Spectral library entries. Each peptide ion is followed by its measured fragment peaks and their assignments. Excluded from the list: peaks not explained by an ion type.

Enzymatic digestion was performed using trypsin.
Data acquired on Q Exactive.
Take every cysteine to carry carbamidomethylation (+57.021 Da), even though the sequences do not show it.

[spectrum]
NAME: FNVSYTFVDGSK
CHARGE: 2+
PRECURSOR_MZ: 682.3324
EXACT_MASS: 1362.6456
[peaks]
Mz = 120.0814 rel = 100 ion = F immonium
Mz = 129.1031 rel = 8 ion = y1-H2O
Mz = 130.0864 rel = 3 ion = y1-NH3
Mz = 136.0761 rel = 14 ion = Y immonium
Mz = 147.1128 rel = 7 ion = y1
Mz = 169.0973 rel = 2 ion = VS-H2O internal
Mz = 187.1084 rel = 2 ion = VS internal
Mz = 216.1337 rel = 1 ion = y2-H2O
Mz = 221.1282 rel = 4 ion = TF-CO internal
Mz = 223.1084 rel = 6 ion = SY-CO internal
Mz = 234.1235 rel = 8 ion = a2
Mz = 234.1454 rel = 3 ion = y2
Mz = 245.0927 rel = 16 ion = b2-NH3
Mz = 249.1237 rel = 4 ion = TF internal
Mz = 251.1032 rel = 4 ion = SY internal
Mz = 262.1193 rel = 50 ion = b2
Mz = 291.1670 rel = 21 ion = y3
Mz = 334.1428 rel = 6 ion = SYT-H2O internal
Mz = 344.1618 rel = 1 ion = b3-NH3
Mz = 352.1520 rel = 6 ion = SYT internal
Mz = 361.1856 rel = 2 ion = b3
Mz = 388.1829 rel = 2 ion = y4-H2O
Mz = 406.1945 rel = 17 ion = y4
Mz = 431.1962 rel = 2 ion = b4-NH3
Mz = 463.2206 rel = 1 ion = TFVD internal
Mz = 505.2630 rel = 9 ion = y5
Mz = 652.3367 rel = 11 ion = y6
Mz = 753.3815 rel = 10 ion = y7
Mz = 916.4343 rel = 7 ion = y8
Mz = 1003.4753 rel = 18 ion = y9
Probability: 99%

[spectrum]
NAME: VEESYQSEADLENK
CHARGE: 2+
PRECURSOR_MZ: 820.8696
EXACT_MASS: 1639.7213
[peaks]
Mz = 102.0558 rel = 23 ion = E immonium
Mz = 129.1028 rel = 48 ion = y1-H2O
Mz = 136.0758 rel = 62 ion = Y immonium
Mz = 201.1236 rel = 93 ion = a2
Mz = 217.0820 rel = 10 ion = ES internal
Mz = 229.1180 rel = 100 ion = b2
Mz = 261.1552 rel = 52 ion = y2
Mz = 292.1312 rel = 8 ion = YQ internal
Mz = 358.1597 rel = 17 ion = b3
Mz = 390.1982 rel = 9 ion = y3
Mz = 503.2827 rel = 33 ion = y4
Mz = 689.3479 rel = 19 ion = y6
Mz = 818.3849 rel = 11 ion = y7
Mz = 905.4150 rel = 41 ion = y8
Mz = 1033.4841 rel = 12 ion = y9
Probability: 99%

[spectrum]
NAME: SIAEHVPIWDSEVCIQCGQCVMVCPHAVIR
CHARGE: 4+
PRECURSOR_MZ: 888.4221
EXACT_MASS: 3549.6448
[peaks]
Mz = 101.0717 rel = 15 ion = Q immonium
Mz = 102.0555 rel = 8 ion = E immonium
Mz = 110.0721 rel = 26 ion = H immonium
Mz = 133.0434 rel = 27 ion = C(cam) immonium
Mz = 143.1180 rel = 14 ion = AV-CO internal
Mz = 159.0923 rel = 75 ion = W immonium
Mz = 171.1132 rel = 11 ion = AV internal
Mz = 173.1290 rel = 46 ion = a2
Mz = 175.1192 rel = 30 ion = y1
Mz = 183.1493 rel = 15 ion = PI-CO internal
Mz = 201.1235 rel = 12 ion = b2
Mz = 211.1444 rel = 11 ion = PI internal
Mz = 217.0831 rel = 7 ion = SE internal
Mz = 246.1267 rel = 44 ion = CI-CO internal
Mz = 260.1078 rel = 12 ion = VC internal
Mz = 274.1211 rel = 22 ion = CI internal
Mz = 346.1185 rel = 39 ion = QCG internal
Mz = 387.2722 rel = 14 ion = y3
Mz = 402.1806 rel = 10 ion = CIQ internal
Mz = 437.2140 rel = 7 ion = AEHV internal
Mz = 458.3088 rel = 7 ion = y4
Mz = 506.1512 rel = 7 ion = CGQC internal
Mz = 538.2632 rel = 57 ion = b5
Mz = 595.3709 rel = 10 ion = y5
Mz = 609.3325 rel = 15 ion = a6
Mz = 618.3097 rel = 12 ion = b11++
Mz = 637.3343 rel = 77 ion = b6
Mz = 692.4182 rel = 100 ion = y6
Mz = 847.4692 rel = 46 ion = b8
Mz = 852.4561 rel = 97 ion = y7
Mz = 899.4105 rel = 9 ion = y15-NH3++
Mz = 951.5189 rel = 41 ion = y8
Mz = 1033.5388 rel = 18 ion = b9
Mz = 1082.5527 rel = 93 ion = y9
Mz = 1181.6251 rel = 17 ion = y10
Mz = 1341.6433 rel = 20 ion = y11
Mz = 1364.6351 rel = 11 ion = b12
Probability: 99%